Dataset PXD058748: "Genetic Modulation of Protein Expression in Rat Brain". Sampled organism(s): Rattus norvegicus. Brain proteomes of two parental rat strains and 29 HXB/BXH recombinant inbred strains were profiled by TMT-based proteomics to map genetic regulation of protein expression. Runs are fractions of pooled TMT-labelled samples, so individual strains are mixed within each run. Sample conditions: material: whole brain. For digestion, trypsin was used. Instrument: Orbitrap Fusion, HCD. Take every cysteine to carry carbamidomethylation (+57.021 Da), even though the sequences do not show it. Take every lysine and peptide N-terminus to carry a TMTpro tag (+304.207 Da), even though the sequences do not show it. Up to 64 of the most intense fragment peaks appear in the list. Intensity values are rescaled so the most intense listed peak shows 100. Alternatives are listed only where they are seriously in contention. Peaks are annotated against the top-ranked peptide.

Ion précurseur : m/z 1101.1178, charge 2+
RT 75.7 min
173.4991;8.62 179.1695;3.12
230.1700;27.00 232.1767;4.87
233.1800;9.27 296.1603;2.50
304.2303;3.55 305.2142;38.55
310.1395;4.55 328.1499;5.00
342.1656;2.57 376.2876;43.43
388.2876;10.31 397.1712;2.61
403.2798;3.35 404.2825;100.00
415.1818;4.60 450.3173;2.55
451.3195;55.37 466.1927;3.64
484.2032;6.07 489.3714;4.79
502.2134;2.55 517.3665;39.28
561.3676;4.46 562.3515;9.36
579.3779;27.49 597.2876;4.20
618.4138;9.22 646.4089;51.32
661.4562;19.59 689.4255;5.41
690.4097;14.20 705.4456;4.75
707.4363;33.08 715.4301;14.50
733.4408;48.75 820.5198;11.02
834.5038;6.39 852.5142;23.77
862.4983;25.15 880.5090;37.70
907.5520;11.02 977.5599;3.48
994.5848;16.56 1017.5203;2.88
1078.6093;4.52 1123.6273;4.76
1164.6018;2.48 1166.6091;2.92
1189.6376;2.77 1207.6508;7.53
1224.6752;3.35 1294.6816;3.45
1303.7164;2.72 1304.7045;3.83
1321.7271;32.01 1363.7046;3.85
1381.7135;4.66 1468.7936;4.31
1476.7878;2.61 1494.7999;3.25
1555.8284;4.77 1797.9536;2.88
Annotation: 451.3195 (y1) | 579.3779 (y2) | 707.4363 (y3) | 820.5198 (y4) | 907.5520 (y5) | 994.5848 (y6) | 1123.6273 (y7) | 1224.6752 (y8) | 1321.7271 (y9) | 1468.7936 (y10) | 1555.8284 (y11) | 1797.9536 (y13) | 404.2825 (b1) | 517.3665 (b2) | 646.4089 (b3) | 733.4408 (b4) | 880.5090 (b5) | 977.5599 (b6) | 1078.6093 (b7) | 1207.6508 (b8) | 1294.6816 (b9) | 1381.7135 (b10) | 1494.7999 (b11) | 561.3676 (y2-H2O) | 562.3515 (y2-NH3) | 689.4255 (y3-H2O) | 690.4097 (y3-NH3) | 1303.7164 (y9-H2O) | 1304.7045 (y9-NH3) | 715.4301 (b4-H2O) | 862.4983 (b5-H2O) | 1189.6376 (b8-H2O) | 1363.7046 (b10-H2O) | 1476.7878 (b11-H2O) | 376.2876 (a1) | 489.3714 (a2) | 618.4138 (a3) | 705.4456 (a4) | 852.5142 (a5) | 310.1395 (int(PTE-H2O)) | 328.1499 (int(PTE)) | 415.1818 (int(PTES)) | 502.2134 (int(PTESS)) | 305.2142 (whole tag)
Peptide: VLESFPTESSIQQK 99%
Chemical formula: C86[13C]14H163N19[15N]4O31
Theoretical neutral mass: 2200.2236 Da
Precursor mass error: -1.2 ppm
Matched intensity: 85%
Bond coverage: 13 of 13
Source protein: Zyg-11 family member B, cell cycle regulator (Zyg11b, F1M8P2)
Protein's organism: Rattus norvegicus
Order not fixed by the main ion series: none